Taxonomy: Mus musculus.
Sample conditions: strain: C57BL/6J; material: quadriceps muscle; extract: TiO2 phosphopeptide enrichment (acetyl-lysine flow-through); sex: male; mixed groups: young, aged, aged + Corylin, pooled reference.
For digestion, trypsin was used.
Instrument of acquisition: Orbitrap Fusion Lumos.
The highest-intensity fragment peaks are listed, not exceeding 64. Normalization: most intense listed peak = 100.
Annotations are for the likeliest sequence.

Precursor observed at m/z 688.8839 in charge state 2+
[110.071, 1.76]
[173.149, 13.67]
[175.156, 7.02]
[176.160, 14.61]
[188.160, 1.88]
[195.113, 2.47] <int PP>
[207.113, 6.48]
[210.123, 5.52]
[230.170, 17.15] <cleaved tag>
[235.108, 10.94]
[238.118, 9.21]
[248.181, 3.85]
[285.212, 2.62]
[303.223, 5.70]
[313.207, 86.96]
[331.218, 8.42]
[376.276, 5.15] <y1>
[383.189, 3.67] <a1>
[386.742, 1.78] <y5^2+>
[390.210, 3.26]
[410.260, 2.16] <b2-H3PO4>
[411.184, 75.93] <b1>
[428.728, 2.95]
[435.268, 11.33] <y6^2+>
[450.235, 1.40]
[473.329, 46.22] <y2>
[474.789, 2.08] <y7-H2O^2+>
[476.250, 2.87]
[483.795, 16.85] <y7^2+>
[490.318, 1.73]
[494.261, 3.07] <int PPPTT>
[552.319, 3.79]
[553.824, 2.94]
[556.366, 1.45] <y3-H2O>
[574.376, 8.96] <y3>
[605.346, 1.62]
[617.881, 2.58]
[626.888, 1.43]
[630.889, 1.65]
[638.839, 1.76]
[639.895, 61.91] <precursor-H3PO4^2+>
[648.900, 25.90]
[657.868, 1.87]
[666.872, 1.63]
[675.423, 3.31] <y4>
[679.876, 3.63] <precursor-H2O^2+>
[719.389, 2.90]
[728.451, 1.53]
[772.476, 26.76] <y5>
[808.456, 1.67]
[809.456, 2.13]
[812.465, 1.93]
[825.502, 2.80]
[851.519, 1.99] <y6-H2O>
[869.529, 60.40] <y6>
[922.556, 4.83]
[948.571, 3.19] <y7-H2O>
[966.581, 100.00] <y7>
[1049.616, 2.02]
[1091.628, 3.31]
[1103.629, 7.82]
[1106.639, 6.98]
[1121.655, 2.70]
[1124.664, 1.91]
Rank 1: (tmt)-T(ph)PPPTTPK(tmt)
Probability correct: 99%
Close rivals: none found
Molecular formula: C54[13C]8H104N11[15N]2O19P
Precursor error: +1.0 ppm
Explained intensity: 62%
Bond coverage: 7 of 7
Organism: Mus musculus
Precursor neutral mass: 1375.753 Da
Order taken from the database: none